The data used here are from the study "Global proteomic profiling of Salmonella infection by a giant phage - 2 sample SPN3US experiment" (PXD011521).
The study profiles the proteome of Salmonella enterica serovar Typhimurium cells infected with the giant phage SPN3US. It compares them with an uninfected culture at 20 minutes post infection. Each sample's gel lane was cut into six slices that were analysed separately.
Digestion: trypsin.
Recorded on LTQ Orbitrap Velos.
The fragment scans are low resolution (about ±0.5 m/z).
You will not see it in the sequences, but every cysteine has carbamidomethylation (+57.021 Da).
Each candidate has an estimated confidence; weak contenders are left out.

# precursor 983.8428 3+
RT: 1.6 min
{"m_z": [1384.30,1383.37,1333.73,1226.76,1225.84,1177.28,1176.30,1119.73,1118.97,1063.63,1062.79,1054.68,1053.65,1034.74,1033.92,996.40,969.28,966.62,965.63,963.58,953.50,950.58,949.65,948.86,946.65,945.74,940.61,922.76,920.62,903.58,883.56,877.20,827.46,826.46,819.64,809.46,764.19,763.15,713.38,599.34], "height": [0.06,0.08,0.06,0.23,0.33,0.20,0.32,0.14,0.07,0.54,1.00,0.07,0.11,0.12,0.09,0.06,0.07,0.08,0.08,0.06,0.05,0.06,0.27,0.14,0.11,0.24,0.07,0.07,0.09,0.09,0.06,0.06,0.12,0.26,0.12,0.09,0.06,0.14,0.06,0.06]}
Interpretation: AITDVVNIGIGGSDLGPYMVTEALRPYK
Est. probability: 60%
Other candidates: AITDVVNIGIGGSDLGPFM[Oxidation]VTEALRPYK [30%]
More than one sequence is compatible with the scan.
Measured neutral mass: 2948.507 Da
Peaks accounted for (first sequence): 1062.79: y_20++ | 1225.84: y_23++ | 1176.30: y_22++ | 826.46: b_8 | 763.15: y_13++ | 948.86: y_17++ | 827.46: b_8 iso1 | 819.64: y_14++ | 1053.65: b_11 | 809.46: b_8-NH3 | 920.62: y_16++ | 1033.92: y_19++ | 1383.37: y_26++ | 1118.97: y_21++ | 1054.68: b_11 iso1 | 922.76: y_26+++ | 599.34: b_6 | 883.56: b_9 | 877.20: y_15++ | 996.40: b_10